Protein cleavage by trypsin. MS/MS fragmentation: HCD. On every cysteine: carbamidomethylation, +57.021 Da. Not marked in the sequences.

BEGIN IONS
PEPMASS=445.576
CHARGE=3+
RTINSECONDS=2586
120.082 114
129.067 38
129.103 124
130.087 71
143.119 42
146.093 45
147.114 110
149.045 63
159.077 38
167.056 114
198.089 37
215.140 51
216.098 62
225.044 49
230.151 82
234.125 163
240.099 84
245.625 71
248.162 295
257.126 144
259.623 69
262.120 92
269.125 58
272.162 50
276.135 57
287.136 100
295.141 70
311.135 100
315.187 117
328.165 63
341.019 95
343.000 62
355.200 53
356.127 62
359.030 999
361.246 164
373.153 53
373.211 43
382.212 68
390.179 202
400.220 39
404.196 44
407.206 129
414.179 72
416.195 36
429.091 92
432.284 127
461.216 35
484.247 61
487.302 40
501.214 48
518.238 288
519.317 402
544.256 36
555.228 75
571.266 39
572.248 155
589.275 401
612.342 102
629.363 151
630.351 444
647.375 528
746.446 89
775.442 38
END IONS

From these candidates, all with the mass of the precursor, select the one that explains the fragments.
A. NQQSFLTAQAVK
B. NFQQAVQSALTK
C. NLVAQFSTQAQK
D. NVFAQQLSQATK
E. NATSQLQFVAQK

The peptide is NFQQAVQSALTK (B). Matched b and y ions: 1 for A, 11 for B, 1 for C, 4 for D and 2 for E.

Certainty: high
Fragment assignments: immonium F = 120.082, y1-H2O = 129.103, y1-NH3 = 130.087, y1 = 147.114, internal SA = 159.077, internal QS-H2O = 198.089, internal LT = 215.140, internal QS = 216.098, y2-H2O = 230.151, a2 = 234.125, y2 = 248.162, internal QQ = 257.126, b2 = 262.120, internal QSA-H2O = 269.125, internal SAL = 272.162, internal FQ = 276.135, internal QSA = 287.136, y6-H2O^2 = 315.187, internal QQA = 328.165, y3 = 361.246, b3-NH3 = 373.153, internal SALT = 373.211, b3 = 390.179, internal QSAL = 400.220, internal FQQ = 404.196, y4 = 432.284, b4-NH3 = 501.214, b4 = 518.238, y5 = 519.317, b5-H2O = 571.266, b5-NH3 = 572.248, b5 = 589.275, y6-H2O = 629.363, y6-NH3 = 630.351, y6 = 647.375, y7 = 746.446